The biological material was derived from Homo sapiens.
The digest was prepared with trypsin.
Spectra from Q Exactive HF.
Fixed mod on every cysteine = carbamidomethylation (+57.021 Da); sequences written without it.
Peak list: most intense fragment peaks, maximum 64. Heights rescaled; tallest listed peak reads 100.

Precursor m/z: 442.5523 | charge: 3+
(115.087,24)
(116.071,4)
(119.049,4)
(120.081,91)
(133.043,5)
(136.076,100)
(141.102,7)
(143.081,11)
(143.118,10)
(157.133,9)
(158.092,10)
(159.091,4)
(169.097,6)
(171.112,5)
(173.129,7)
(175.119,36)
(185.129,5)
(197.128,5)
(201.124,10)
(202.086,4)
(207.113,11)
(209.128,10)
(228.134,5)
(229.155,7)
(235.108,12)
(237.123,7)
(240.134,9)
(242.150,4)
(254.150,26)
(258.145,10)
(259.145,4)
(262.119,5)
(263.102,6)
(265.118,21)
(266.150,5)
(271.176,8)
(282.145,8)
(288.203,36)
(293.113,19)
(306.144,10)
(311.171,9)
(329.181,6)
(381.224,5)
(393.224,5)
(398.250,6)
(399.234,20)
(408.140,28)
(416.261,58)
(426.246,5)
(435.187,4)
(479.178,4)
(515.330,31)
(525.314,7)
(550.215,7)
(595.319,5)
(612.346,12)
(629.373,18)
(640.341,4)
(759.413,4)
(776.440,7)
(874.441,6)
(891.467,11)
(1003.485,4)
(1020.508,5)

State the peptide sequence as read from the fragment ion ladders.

The precursor appears at m/z 442.5523 with charge 3+; its neutral mass is 1324.635 Da.

y-ion series, C-terminus onward, starting at 19.018 (water plus a proton):
y1 175.119: +156.101 = R
y2 288.203: +113.084 = L/I
y3 416.261: +128.058 = Q
y4 515.330: +99.069 = V
y5 629.373: +114.043 = N
y6 776.440: +147.067 = F
y7 891.467: +115.027 = D
y8 1020.508: +129.041 = E
Whole peptide (MH+) minus the last y ion: 305.13 = a gap of unknown composition

From a start of one proton (1.007), the b ions read from the N-terminal end:
b2 143.081: +142.074 = tentatively A + A
b3 306.144: +163.063 = Y
b4 435.187: +129.043 = E
b5 550.215: +115.028 = D

Reading, N- to C-terminus: {142.074}YEDFNVQLR (unresolved stretches are given as masses). Any L could be I.

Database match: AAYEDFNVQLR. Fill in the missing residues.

142.074 = AA (calculated 142.074)
Peptide mass: 1324.641 Da (calculated).

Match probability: 0.99
Annotated peaks:
115.087: a2
120.081: immonium F
136.076: immonium Y
143.081: b2
158.092: y1-NH3
175.119: y1
207.113: int AY-CO
228.134: int VQ
235.108: int AY
242.150: int QL
262.119: int FN
263.102: int DF
265.118: int YE-CO
271.176: y2-NH3
288.203: y2
293.113: int YE
306.144: b3
398.250: y3-H2O
399.234: y3-NH3
408.140: int YED
416.261: y3
435.187: b4
479.178: int AYED
515.330: y4
550.215: b5
612.346: y5-NH3
629.373: y5
759.413: y6-NH3
776.440: y6
874.441: y7-NH3
891.467: y7
1003.485: y8-NH3
1020.508: y8